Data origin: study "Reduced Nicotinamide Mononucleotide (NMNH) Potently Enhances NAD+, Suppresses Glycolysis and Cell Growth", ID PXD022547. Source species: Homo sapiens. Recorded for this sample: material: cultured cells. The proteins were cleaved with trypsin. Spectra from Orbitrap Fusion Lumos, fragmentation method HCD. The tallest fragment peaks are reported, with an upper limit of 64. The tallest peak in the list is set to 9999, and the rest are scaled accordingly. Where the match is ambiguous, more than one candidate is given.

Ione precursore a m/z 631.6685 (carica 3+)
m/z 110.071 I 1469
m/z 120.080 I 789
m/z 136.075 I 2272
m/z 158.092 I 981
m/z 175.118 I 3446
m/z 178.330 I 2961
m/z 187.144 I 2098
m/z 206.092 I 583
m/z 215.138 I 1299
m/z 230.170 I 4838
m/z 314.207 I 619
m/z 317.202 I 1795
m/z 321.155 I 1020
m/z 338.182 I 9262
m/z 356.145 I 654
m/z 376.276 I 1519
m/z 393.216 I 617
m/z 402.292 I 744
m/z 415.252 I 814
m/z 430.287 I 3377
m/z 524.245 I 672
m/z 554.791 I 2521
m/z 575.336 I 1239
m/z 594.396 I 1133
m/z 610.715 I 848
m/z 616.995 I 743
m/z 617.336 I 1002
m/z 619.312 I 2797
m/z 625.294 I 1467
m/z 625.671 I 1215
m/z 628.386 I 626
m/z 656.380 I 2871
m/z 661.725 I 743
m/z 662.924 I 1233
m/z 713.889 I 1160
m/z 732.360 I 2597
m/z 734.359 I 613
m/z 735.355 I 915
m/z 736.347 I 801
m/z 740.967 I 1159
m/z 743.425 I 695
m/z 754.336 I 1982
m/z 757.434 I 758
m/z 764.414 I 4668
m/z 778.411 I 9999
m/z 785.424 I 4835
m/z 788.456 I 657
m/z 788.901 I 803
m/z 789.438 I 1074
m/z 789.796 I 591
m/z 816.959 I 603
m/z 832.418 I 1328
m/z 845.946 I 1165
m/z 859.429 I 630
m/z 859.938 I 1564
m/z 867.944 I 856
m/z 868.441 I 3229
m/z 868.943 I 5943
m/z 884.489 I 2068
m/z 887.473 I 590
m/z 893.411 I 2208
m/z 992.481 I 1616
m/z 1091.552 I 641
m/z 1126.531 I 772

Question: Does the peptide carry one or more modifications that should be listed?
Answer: Yes - a TMT 6/10/11-plex tag on the N-terminus.

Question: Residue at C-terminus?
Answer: R, arginine.

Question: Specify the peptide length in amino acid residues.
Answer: Length: 14 residues.

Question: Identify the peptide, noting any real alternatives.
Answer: [TMT6plex]-SLPEEVVRETGEYR - 99%

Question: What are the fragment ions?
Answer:
136.075,imm(Y)
158.092,y1-NH3+
175.118,y1+
230.170,cleaved tag
317.202,b1+
321.155,y2-NH3+
338.182,y2+
356.145,int(PEE)
402.292,a2+
430.287,b2+
524.245,y4+
554.791,y9++
619.312,y10++
625.294,y5+
625.671,precursor-H2O+++
628.386,a4+
656.380,b4+
713.889,b11++
732.360,y12++
754.336,y6+
757.434,a5+
778.411,b12++
785.424,b5+
788.901,y13++
859.938,b13++
884.489,b6+
893.411,y7-NH3+
992.481,y8-NH3+
1091.552,y9-NH3+

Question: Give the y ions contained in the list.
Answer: y1, y2, y4, y5, y6, y9, y10, y12 and y13.

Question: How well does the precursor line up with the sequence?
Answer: A theoretical m/z of 631.6687 puts the error at -0.3 ppm.

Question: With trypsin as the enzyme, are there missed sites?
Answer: Yes, 1: after R8.